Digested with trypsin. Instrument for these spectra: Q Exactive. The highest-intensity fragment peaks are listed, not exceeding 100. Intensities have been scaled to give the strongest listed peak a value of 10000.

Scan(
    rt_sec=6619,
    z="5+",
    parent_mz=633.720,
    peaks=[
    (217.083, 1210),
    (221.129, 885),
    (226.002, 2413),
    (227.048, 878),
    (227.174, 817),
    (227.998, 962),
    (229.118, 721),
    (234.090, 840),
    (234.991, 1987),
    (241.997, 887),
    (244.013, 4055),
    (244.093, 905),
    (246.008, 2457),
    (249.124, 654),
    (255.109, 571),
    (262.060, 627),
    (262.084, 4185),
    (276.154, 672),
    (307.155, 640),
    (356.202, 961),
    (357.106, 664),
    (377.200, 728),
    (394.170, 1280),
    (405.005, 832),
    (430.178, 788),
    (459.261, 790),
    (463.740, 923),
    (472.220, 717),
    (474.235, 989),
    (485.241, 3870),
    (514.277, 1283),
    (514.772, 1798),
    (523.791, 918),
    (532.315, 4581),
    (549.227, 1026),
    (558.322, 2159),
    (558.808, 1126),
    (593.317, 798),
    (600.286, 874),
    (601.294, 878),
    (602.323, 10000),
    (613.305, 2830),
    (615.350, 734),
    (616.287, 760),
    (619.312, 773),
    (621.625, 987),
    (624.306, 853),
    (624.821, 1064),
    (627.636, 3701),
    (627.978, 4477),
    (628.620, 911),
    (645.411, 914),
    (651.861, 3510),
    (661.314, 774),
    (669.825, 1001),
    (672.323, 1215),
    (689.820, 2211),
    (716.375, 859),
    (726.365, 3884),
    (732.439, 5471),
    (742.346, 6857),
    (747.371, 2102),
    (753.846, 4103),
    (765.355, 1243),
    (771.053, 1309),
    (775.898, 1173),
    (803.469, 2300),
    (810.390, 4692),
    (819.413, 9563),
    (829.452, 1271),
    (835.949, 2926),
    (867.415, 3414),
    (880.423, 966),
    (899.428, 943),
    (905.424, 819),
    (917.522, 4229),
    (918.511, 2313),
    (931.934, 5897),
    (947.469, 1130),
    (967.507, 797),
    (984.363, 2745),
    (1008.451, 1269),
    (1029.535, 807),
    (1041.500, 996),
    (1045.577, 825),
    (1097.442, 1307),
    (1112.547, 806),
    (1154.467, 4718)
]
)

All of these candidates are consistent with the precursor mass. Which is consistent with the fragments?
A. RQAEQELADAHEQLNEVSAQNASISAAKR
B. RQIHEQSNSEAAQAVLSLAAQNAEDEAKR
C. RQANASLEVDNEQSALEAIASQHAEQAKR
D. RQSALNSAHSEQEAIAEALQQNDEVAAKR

Option A.

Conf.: 99%
Fragment annotation: 229.118 = int EV; 244.093 = int NE; 307.155 = b5++; 356.202 = b3+; 459.261 = y9++; 463.740 = b8++; 485.241 = b4+; 514.277 = y10-H2O++; 514.772 = y10-NH3++; 532.315 = y5+; 558.808 = y11++; 593.317 = y12-H2O++; 602.323 = y12++; 613.305 = b5+; 616.287 = b11-H2O++; 621.625 = b16+++; 645.411 = y6+; 651.861 = y13++; 689.820 = b12++; 716.375 = y14++; 732.439 = y7+; 742.346 = b6+; 753.846 = b13++; 803.469 = y8+; 810.390 = b14++; 867.415 = b15++; 917.522 = y9+; 931.934 = b16++; 1041.500 = b9+; 1045.577 = y10+; 1112.547 = b10+